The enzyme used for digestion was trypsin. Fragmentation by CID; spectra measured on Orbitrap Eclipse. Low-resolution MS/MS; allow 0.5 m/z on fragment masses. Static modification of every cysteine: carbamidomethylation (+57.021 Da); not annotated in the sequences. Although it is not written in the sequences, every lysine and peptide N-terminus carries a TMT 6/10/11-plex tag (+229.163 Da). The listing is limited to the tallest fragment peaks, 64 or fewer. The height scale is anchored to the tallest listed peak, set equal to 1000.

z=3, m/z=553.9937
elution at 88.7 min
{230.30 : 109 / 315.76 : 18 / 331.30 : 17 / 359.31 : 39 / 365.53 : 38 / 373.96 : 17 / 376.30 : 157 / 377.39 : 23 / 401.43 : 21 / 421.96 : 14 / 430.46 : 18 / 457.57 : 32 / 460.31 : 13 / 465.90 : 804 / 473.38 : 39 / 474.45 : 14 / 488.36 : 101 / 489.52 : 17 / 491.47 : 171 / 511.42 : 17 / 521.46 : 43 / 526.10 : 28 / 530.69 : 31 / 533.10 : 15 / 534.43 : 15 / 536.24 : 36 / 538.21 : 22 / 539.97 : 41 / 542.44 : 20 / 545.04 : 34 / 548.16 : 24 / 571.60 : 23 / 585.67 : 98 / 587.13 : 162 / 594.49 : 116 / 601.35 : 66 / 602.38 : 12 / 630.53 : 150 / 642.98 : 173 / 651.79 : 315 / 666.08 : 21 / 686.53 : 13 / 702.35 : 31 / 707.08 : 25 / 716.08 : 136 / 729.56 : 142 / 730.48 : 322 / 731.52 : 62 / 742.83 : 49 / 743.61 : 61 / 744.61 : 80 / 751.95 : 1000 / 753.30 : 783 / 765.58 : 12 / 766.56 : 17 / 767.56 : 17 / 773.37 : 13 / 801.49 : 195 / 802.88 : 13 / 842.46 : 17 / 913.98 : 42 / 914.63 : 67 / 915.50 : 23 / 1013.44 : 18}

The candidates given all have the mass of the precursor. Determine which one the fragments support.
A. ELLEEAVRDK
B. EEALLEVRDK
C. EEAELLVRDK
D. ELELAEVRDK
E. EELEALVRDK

It is E, EELEALVRDK. For the b and y ions, the match counts are 12 for A, 11 for B, 13 for C, 13 for D and 17 for E.

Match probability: 99%
Peak assignments:
y1: 376.30
y2: 491.47
y6++: 465.90
y7++: 530.69
y8++: 587.13
y9++: 651.79
b2: 488.36
b3: 601.35
b4: 730.48
b5: 801.49
b5++: 401.43
b6: 914.63
b8++: 585.67
y2-H2O: 473.38
y3-NH3: 630.53
y4-NH3: 729.56
y7-H2O++: 521.46
y1 isotope: 377.39
y2-H2O isotope: 474.45
b2 isotope: 489.52
b3 isotope: 602.38
b4 isotope: 731.52
b6 isotope: 915.50